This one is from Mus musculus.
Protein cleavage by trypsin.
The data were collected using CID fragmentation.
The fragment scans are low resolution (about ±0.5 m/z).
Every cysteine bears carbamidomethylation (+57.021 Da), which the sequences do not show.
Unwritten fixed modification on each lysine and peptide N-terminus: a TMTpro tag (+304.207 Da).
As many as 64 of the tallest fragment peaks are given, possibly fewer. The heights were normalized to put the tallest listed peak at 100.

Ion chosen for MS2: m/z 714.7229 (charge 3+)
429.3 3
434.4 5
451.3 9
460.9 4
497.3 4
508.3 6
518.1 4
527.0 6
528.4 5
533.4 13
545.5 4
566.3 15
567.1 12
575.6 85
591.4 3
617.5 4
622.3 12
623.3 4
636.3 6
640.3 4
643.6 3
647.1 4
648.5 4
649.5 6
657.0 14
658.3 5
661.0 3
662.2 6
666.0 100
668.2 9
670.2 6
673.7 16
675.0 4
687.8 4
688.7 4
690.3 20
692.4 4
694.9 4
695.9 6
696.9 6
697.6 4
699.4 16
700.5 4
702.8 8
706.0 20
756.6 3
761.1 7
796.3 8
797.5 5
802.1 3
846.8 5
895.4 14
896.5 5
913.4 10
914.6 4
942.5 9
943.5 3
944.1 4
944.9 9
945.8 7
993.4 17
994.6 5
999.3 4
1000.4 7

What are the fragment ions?
m/z 622.3: y5
m/z 575.6: y10 2+
m/z 673.7: y12 2+
m/z 533.4: b2
m/z 993.4: b6
m/z 657.0: b15 3+
m/z 699.4: b4-H3PO4
m/z 895.4: b6-H3PO4
m/z 623.3: y5 isotope
m/z 700.5: b4-H3PO4 isotope
m/z 896.5: b6-H3PO4 isotope
m/z 994.6: b6 isotope

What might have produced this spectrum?
EVPS[+79.9663]PVPPPHVPPRPR (confidence 99%)

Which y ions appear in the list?
y5, y10 and y12.

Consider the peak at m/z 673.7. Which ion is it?
m/z 673.7, ion y12 2+, the last 12 residues (PVPPPHVPPRPR), charge 2+.